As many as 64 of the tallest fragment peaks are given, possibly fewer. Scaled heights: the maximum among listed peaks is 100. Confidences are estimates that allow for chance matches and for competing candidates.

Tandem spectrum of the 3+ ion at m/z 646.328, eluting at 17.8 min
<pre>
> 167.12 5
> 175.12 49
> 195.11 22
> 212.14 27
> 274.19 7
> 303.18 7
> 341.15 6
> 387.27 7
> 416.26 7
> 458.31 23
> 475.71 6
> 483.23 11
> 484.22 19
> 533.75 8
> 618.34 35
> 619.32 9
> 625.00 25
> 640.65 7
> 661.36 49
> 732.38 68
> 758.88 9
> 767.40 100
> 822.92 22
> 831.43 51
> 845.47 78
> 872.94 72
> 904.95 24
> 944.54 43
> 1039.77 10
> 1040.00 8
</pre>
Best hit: KM[+15.9949]QPDQQVVINC[+57.0215]AIVR, carrying a sodium ion in place of a proton (+21.982 Da) at an undetermined site (confidence 0.90)
From protein: Vasodilator-stimulated phosphoprotein (VASP, P50552); Organism: Homo sapiens; Neutral mass: 1935.962 Da
Assigned peaks:
y13++: 767.40
y7: 845.47
b15-H2O++: 872.94
y6: 732.38
y14++: 831.43
y1: 175.12
y8: 944.54
y5: 618.34
b2-CH4SO: 212.14
precursor-CH4SO+++: 625.00
y15++: 904.95
y4: 458.31
y14-NH3++: 822.92
b4-NH3: 484.22
y13-NH3++: 758.88
precursor-NH3+++: 640.65
y2: 274.19
y3: 387.27

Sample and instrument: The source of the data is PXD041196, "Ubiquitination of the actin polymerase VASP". In terms of species, the sample is from Homo sapiens. Sample details: strain: HEK293; material: immunoprecipitated Myc-VASP gel band; genotype: overexpression of Myc-tagged human VASP; treatment: MG-132; dose: 10 µM; time: 1 h; extract: Myc immunoprecipitation. Digestion protease: trypsin. Setup: Q Exactive HF, HCD.